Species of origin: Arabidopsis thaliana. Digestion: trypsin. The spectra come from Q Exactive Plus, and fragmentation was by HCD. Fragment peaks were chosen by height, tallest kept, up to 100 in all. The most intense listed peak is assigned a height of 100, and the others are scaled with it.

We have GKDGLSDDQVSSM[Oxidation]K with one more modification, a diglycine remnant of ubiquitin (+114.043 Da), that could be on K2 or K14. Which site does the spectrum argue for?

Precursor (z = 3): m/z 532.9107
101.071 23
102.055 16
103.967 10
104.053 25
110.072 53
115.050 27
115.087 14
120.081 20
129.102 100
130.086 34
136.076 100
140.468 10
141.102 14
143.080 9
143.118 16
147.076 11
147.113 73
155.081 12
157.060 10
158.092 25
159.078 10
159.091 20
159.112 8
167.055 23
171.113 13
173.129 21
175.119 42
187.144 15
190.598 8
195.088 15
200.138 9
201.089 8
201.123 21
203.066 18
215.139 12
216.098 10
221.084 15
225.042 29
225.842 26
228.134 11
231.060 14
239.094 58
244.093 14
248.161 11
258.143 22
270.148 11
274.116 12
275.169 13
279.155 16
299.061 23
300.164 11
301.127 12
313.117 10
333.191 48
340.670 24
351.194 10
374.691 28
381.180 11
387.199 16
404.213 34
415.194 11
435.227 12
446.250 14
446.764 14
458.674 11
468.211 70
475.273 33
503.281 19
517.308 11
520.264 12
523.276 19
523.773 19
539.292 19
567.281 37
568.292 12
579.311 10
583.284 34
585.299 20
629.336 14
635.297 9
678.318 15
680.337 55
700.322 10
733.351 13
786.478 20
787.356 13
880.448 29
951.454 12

The modified site is K2, giving GK[GG]DGLSDDQVSSM[Oxidation]K. The observation of y1 at 147.113, y4 at 468.211 and y5 at 567.281 is consistent with K2 and inconsistent with K14.

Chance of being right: 0.99
Peak labels: immonium Q 101.071, immonium M 104.053, y1-H2O 129.102, y1-NH3 130.086, y1 147.113, b2 300.164, y3 381.180, a3 387.199, y4-CH4SO 404.213, b3 415.194, y4 468.211, y5-CH4SO 503.281, y5 567.281, b5 585.299, y6-NH3 678.318, b7 787.356